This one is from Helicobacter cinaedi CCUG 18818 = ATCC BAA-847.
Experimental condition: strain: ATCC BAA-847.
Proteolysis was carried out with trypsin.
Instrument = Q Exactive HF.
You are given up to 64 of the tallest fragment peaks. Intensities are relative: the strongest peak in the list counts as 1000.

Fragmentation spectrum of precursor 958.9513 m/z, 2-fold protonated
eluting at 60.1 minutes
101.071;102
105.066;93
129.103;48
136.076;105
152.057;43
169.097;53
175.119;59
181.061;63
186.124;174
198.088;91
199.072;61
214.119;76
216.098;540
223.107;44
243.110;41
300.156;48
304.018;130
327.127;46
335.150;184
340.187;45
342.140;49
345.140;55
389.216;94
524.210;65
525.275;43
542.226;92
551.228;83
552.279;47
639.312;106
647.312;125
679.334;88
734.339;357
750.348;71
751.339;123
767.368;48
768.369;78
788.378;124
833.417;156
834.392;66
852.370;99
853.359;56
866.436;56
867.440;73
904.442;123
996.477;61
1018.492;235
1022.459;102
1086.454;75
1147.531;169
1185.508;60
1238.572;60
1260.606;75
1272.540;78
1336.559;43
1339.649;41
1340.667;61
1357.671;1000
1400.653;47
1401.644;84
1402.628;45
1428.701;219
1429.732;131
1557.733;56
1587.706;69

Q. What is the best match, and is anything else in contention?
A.
1. GSQSEAPLENAVSGSEQAR 99%

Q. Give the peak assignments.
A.
175.119: y1
647.312: y6
734.339: y7
833.417: y8
904.442: y9
1018.492: y10
1147.531: y11
1260.606: y12
1357.671: y13
679.334: y13++
1428.701: y14
1557.733: y15
1339.649: y13-H2O
1340.667: y13-NH3
342.140: b4-H2O
542.226: b6-H2O
169.097: int. AP
198.088: int. SQ-H2O
216.098: int. SQ
327.127: int. QSE-H2O
340.187: int. PLE
345.140: int. QSE
101.071: Q immonium

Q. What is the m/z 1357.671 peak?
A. m/z 1357.671 is y13: the last 13 residues (PLENAVSGSEQAR), charge 1+.

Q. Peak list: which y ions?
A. y1, y6, y7, y8, y9, y10, y11, y12, y13, y14 and y15.

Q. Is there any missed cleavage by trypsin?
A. Zero missed sites.

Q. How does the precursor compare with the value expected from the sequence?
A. With a calculated m/z of 958.9509, the error comes to +0.5 ppm.